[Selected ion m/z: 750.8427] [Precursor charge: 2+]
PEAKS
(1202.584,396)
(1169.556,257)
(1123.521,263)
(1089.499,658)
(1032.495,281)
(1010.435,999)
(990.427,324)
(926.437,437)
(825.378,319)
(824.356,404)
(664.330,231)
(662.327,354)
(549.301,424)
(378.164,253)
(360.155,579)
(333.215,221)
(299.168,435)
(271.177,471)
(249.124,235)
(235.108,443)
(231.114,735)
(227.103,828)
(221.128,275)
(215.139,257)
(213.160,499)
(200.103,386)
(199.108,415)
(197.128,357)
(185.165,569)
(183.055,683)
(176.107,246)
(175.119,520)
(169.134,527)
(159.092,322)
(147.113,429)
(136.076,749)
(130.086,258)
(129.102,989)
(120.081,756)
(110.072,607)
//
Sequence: FTEIWC(+57.02)DSVTSR
Certainty: 0.99
Modified residues: carbamidomethylation on C6 | Elemental formula: C65H97N17O22S | Bond coverage: 7 of 11 | Order taken from the database: F1-T2, S8-S11
Matched peaks: 175.119: y1 | 549.301: y5 | 664.330: y6 | 824.356: y7 | 1010.435: y8 | 1123.521: y9 | 249.124: b2 | 378.164: b3 | 231.114: b2-H2O | 360.155: b3-H2O | 221.128: a2 | 120.081: imm. F | 159.092: imm. W

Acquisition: The study's record names Spodoptera frugiperda and Trichoplusia ni. Recorded for this sample: strain: Sf21; material: cells; extract: tryptic peptides, high pH reversed-phase prefractionated; method: MaxQuant Andromeda peak list, HCD FTMS. Protease used: trypsin. Fragment peaks have been charge-reduced to 1+ wherever their charge could be determined.